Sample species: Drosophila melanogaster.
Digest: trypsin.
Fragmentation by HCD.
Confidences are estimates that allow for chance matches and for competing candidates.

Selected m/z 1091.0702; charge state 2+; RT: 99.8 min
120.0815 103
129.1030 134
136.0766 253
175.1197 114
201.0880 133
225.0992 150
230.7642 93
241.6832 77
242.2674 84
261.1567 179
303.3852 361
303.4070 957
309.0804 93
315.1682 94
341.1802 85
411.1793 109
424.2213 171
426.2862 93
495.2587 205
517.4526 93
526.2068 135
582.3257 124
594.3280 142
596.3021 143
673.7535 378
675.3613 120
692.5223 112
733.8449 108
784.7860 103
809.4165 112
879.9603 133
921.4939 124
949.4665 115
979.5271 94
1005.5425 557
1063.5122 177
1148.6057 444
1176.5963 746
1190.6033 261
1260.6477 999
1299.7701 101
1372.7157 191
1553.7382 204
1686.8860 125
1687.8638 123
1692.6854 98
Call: SHWDRGPLNIPVSQVAYNK [almost certain]
Chemical formula: C98H149N29O28
Monoisotopic mass: 2180.1127 Da
Error: +6.0 ppm
Share of listed intensity explained: 44%
Cleavages seen: 11 of 18
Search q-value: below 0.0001
Measured neutral mass: 2180.126 Da
Order taken from the database: S1-H2, R5-L8, P11-V12, S13-Q14, N18-K19
Annotated peaks: 129.1030 y1-H2O, 136.0766 imm(Y), 225.0992 b2, 261.1567 y2, 315.1682 internal VSQ, 411.1793 b3, 424.2213 y3, 495.2587 y4, 526.2068 b4, 582.3257 internal PVSQVA, 594.3280 y5, 809.4165 y7, 949.4665 b8, 1005.5425 y9, 1063.5122 b9, 1148.6057 a10, 1176.5963 b10, 1372.7157 b12, 1686.8860 b15